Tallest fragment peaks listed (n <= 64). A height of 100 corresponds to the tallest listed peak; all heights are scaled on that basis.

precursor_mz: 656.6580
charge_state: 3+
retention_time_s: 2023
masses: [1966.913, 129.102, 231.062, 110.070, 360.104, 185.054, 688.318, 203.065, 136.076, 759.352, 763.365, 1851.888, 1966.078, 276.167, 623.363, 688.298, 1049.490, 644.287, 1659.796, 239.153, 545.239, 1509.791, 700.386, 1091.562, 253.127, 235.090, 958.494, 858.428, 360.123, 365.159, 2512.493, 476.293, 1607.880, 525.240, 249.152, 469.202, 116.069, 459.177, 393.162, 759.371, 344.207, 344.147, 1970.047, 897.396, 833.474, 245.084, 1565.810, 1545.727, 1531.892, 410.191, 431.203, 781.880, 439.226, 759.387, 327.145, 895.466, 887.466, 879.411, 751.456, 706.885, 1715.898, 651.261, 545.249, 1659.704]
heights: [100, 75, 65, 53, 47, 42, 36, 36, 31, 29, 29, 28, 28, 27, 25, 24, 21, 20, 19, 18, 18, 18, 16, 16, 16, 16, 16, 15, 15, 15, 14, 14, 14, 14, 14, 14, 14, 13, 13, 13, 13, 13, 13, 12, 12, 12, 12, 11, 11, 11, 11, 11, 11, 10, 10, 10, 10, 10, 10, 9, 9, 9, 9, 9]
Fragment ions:
- 231.062: b2
- 110.070: imm H
- 360.104: b3
- 203.065: a2
- 136.076: imm Y
- 759.352: y7
- 688.298: y6
- 1509.791: y13
- 253.127: y2
- 958.494: y9
- 858.428: b15^2
- 476.293: int. KYLA
- 525.240: y5
- 116.069: y1
- 459.177: b4
- 344.147: int. DEV
- 897.396: b7
- 887.466: y8
- 879.411: b7-H2O
Ranking:
1) DDEVFKYLAKAYASNHP (0.99)
PTMs: none | Formula: C90H130N22O28 | Explained intensity: 34% | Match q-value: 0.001 | Protein: Carboxypeptidase D (CPD, O75976) | Organism: Homo sapiens | Precursor neutral mass: 1966.952 Da | Order not fixed by the main ion series: F5-Y7, A13-N15

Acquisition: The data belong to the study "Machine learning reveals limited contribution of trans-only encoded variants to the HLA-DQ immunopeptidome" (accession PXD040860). The specimen is from Homo sapiens. Recorded for this sample: run type: fraction series; strain: IHW09043; material: HLA-homozygous B lymphoblastoid cells; medium: RPMI with 15% fetal bovine serum and sodium pyruvate; extract: HLA-DQ-bound peptides (SPVL3 antibody affinity eluate); fraction: RP-HPLC fraction 24. Measurement was carried out with no protease digestion. Instrument of acquisition: TripleTOF 5600.